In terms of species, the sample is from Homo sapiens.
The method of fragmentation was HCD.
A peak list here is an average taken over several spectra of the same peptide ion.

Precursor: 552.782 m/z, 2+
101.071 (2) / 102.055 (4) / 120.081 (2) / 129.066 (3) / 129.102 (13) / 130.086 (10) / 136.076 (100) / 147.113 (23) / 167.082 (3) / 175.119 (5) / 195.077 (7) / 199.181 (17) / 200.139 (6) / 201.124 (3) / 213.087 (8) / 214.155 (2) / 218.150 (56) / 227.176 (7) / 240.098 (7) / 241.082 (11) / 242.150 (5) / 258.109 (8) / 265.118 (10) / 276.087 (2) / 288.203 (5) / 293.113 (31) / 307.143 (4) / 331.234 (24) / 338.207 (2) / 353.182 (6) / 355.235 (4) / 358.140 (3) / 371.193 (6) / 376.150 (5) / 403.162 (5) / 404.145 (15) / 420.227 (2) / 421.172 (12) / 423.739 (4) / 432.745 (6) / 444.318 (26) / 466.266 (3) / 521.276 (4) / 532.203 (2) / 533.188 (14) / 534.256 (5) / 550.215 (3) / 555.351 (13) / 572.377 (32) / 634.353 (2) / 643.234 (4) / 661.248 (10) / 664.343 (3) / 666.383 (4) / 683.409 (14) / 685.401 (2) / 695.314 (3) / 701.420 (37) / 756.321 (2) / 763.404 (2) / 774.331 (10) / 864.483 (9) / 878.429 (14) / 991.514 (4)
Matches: {"Q[Gln->pyro-Glu]EYEQLIAK": 0.99}
Modified residues: cyclisation to pyroglutamate on Q1
Formula: C50H77N11O17
Matched intensity: 88%
Cleavages seen: 7 of 8
Protein match: Keratin, type I cytoskeletal 9 (KRT9, P35527)
Organism: Homo sapiens
Ion assignments: [(136.076, "imm. Y"), (218.150, "y2"), (701.420, "y6"), (572.377, "y5"), (293.113, "internal EY"), (444.318, "y4"), (331.234, "y3"), (147.113, "y1"), (199.181, "internal LI-CO"), (404.145, "b3"), (533.188, "b4"), (683.409, "y6-H2O"), (129.102, "y1-H2O"), (555.351, "y5-NH3"), (421.172, "internal YEQ"), (241.082, "b2"), (265.118, "internal EY-CO"), (130.086, "y1-NH3"), (774.331, "b6"), (661.248, "b5"), (864.483, "y7"), (213.087, "a2"), (258.109, "internal EQ"), (240.098, "internal EQ-H2O"), (227.176, "internal LI"), (432.745, "y7 2+"), (371.193, "internal EQL"), (200.139, "y2-H2O"), (353.182, "internal EQL-H2O"), (242.150, "internal QL"), (376.150, "a3"), (534.256, "internal YEQL"), (403.162, "internal YEQ-H2O"), (423.739, "y7-H2O 2+"), (355.235, "internal QLI"), (102.055, "imm. E"), (643.234, "b5-H2O"), (550.215, "internal EYEQ"), (201.124, "y2-NH3"), (101.071, "imm. Q"), (214.155, "internal QL-CO"), (756.321, "b6-H2O")]